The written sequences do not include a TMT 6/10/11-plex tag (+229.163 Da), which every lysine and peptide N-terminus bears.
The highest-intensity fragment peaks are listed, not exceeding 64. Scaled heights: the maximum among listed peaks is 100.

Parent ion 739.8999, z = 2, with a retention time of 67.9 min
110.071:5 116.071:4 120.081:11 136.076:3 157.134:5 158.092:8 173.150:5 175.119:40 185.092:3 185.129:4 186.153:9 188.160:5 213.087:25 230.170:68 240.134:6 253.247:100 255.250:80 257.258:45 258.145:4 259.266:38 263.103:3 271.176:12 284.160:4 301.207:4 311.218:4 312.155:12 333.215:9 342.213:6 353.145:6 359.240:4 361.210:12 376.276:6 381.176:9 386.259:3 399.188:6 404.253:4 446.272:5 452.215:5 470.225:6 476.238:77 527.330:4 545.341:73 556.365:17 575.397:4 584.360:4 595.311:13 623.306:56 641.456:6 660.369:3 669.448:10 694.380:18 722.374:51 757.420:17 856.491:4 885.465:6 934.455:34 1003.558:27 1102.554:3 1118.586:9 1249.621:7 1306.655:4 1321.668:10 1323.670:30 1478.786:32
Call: MDFVPDVSAIR (confident, 99%)
Modifications: only the fixed ones
Elemental formula: C63[13C]4H108N15[15N]O19S
Mass error: +3.4 ppm
Intensity explained: 61%
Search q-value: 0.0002
From protein: 40S ribosomal protein S17 (KIW84_062275, A0A9D4W6G4)
Species: Pisum sativum
Neutral mass: 1477.785 Da
Residues the ladder does not order: A9-I10
Explained peaks:
m/z 175.119: y_1 +R
m/z 359.240: y_3 +AI
m/z 446.272: y_4 +S
m/z 545.341: y_5 +V
m/z 660.369: y_6 +D
m/z 757.420: y_7 +P
m/z 856.491: y_8 +V
m/z 1003.558: y_9 +F
m/z 1118.586: y_10 +D
m/z 361.210: b_1 +M
m/z 476.238: b_2 +D
m/z 623.306: b_3 +F
m/z 722.374: b_4 +V
m/z 934.455: b_6 +PD
m/z 158.092: y_1-NH3
m/z 271.176: y_2-NH3
m/z 342.213: y_3-NH3
m/z 527.330: y_5-H2O
m/z 1102.554: b_8-H2O
m/z 333.215: a_1
m/z 595.311: a_3
m/z 694.380: a_4
m/z 1478.786: parent
m/z 157.134: internal AI-CO
m/z 185.092: internal PD-CO
m/z 185.129: internal AI
m/z 213.087: internal PD
m/z 240.134: internal VSA-H2O
m/z 258.145: internal VSA
m/z 263.103: internal DF
m/z 312.155: internal VPD
m/z 399.188: internal PDVS
m/z 470.225: internal PDVSA
m/z 120.081: immonium F
m/z 230.170: cleaved tag

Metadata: The sample was taken from Lathyrus oleraceus subsp. oleraceus. The sample: material: seed protein isolate. Proteolysis was carried out with trypsin. The spectra were recorded on Q Exactive.